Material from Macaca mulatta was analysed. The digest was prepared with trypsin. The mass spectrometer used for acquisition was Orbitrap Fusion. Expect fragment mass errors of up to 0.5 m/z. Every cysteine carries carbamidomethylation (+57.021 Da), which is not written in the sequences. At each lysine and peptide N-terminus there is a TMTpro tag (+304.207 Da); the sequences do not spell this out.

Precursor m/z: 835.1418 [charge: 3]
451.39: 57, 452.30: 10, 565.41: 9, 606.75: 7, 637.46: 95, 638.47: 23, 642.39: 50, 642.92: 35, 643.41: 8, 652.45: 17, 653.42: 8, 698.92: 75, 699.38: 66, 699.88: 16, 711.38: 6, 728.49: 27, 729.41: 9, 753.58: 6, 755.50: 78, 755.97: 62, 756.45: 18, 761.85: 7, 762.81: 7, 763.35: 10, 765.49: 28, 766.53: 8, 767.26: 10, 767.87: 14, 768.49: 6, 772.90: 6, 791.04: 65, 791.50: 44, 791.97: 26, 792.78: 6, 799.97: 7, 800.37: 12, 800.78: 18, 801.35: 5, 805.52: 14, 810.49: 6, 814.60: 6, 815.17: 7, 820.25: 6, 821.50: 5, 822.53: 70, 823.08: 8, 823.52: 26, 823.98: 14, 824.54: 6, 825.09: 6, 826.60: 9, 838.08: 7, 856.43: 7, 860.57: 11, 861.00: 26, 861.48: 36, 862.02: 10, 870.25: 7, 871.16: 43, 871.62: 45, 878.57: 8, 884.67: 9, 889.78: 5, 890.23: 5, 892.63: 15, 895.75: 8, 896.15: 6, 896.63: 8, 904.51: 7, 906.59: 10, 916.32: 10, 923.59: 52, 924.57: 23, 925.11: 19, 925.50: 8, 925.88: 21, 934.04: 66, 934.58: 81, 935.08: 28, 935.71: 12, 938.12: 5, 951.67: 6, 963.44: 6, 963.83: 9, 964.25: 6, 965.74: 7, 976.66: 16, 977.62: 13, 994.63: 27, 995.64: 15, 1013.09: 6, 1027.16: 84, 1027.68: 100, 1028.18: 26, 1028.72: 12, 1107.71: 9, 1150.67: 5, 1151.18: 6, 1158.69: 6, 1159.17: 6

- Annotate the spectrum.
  {"451.39": "y1", "637.46": "y2", "765.49": "y3", "822.53": "y4", "923.59": "y5", "994.63": "y6", "1107.71": "y7", "642.39": "b9++", "698.92": "b10++", "755.50": "b11++", "791.04": "b12++", "934.04": "b15++", "1027.16": "b16++", "805.52": "y4-NH3", "906.59": "y5-NH3", "652.45": "b3-NH3", "861.00": "b14-H2O++", "925.11": "b15-H2O++", "452.30": "y1 isotope", "638.47": "y2 isotope", "653.42": "b3-NH3 isotope", "924.57": "y5 isotope", "995.64": "y6 isotope"}

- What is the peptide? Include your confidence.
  {"QHVVSVEEALLATGQWK": "secure, 99%"}

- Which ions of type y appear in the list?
  y1, y2, y3, y4, y5, y6 and y7.

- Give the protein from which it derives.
  Thrombospondin-1 (EGK_17345, G7MWM2), residues 138 to 154; it is shared, with other genes numbering 1.

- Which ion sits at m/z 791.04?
  Identity of m/z 791.04: b12++ - the first 12 residues (QHVVSVEEALLA), charge 2+.